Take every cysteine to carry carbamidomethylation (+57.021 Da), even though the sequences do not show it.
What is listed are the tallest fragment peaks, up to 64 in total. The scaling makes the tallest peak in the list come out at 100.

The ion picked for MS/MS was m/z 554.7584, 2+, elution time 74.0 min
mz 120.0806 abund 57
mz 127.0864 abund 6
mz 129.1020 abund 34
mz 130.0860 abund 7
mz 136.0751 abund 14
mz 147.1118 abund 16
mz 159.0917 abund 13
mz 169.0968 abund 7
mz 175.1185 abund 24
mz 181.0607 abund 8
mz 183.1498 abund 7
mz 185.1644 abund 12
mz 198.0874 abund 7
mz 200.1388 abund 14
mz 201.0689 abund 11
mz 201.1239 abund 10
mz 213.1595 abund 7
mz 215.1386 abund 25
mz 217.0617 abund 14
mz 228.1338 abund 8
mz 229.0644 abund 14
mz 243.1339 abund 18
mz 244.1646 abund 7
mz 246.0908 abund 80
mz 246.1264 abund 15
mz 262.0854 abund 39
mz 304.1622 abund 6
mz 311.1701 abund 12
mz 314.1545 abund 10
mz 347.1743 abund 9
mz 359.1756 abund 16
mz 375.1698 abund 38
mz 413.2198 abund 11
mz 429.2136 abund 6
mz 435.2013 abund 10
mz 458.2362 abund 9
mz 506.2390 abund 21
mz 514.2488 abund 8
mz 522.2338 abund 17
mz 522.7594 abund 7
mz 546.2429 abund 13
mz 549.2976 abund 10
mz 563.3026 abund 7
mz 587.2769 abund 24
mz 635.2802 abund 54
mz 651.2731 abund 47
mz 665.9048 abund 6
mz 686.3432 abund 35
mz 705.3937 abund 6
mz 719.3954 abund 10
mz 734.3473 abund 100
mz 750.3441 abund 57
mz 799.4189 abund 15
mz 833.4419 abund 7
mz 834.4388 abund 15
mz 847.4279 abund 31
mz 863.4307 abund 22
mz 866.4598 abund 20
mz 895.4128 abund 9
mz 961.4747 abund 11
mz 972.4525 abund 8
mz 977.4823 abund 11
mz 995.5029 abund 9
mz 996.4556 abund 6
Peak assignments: {"175.12": "y1 +R", "304.16": "y2 +E", "522.23": "y4 +AM(+15.99)", "651.27": "y5 +E", "750.34": "y6 +V", "863.43": "y7 +I", "977.48": "y8 +N", "246.09": "b2 +MN", "359.18": "b3 +I", "458.24": "b4 +V", "587.28": "b5 +E", "686.34": "y6-CH4SO", "229.06": "b2-NH3", "522.76": "parent-CH4SO++", "546.24": "parent-NH3++"}
Hits:
* MNIVEAM(+15.99)ER (tentative)
* M(+15.99)NIVEAMER (tentative)
The site of the modification is ambiguous.
Neutral mass: 1107.502 Da

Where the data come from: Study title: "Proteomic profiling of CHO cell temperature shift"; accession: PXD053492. organism=Cricetulus griseus. Conditions of this sample: strain: CHO-K1 (monoclonal antibody producing); material: cells; medium: SFM-II; treatment: 37 °C (no shift). Peptides were produced with trypsin as the protease. Spectra from Orbitrap Eclipse, fragmentation method HCD.